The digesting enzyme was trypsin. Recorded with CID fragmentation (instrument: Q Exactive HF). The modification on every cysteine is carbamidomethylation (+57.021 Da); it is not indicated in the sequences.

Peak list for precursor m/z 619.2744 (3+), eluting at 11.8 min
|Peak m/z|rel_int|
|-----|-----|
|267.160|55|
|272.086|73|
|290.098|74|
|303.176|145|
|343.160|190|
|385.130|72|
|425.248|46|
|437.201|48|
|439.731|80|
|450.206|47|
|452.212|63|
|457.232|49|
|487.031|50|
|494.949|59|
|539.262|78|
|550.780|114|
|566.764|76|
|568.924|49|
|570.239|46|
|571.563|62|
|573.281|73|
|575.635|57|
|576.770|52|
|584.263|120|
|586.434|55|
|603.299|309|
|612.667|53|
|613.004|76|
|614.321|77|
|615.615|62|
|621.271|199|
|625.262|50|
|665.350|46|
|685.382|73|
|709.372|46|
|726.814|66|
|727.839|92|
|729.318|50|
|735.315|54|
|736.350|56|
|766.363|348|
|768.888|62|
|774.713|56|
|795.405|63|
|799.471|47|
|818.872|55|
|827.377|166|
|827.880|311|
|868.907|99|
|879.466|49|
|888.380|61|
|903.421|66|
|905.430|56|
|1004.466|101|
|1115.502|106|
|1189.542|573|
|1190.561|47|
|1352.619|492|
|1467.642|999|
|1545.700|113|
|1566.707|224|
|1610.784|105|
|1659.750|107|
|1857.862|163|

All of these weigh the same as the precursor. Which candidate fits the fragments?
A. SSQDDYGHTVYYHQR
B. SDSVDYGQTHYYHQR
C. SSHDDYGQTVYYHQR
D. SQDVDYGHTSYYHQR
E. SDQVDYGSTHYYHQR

B, sequence SDSVDYGQTHYYHQR.

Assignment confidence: confident
Labelled peaks:
272.086: b3-H2O
290.098: b3
303.176: y2
452.212: y6++
566.764: y8++
603.299: y4
766.363: y5
818.872: y13-NH3++
827.377: y13++
827.880: y13++ 13C
903.421: y6
1004.466: y7
1115.502: y8-NH3
1189.542: y9
1352.619: y10
1467.642: y11
1566.707: y12